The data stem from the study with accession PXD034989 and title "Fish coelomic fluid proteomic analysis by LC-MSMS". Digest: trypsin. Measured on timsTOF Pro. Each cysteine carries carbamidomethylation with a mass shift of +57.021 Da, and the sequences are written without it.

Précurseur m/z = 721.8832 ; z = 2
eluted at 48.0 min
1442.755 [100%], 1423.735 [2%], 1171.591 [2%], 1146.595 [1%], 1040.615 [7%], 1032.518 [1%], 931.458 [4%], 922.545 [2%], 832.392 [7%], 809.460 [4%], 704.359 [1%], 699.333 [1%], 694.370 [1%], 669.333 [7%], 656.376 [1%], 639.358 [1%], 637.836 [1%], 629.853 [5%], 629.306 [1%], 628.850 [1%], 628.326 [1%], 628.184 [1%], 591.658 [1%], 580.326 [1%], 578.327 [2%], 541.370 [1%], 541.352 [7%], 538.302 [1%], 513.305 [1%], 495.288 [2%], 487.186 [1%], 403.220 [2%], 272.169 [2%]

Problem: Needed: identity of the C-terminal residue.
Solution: Arginine, i.e. R.

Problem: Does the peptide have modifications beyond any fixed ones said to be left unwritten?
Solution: Negative.

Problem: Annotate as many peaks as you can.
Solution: 272.169 y(2), 541.352 y(4), 656.376 y(5), 1040.615 y(9), 578.327 y(10)^2, 628.850 y(11)^2, 1171.591 b(11), 639.358 y(5)-NH3, 809.460 y(7)-NH3, 922.545 y(8)-NH3, 1442.755 prec

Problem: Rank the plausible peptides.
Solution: GETDTLGLDLRPR
Probability: 99%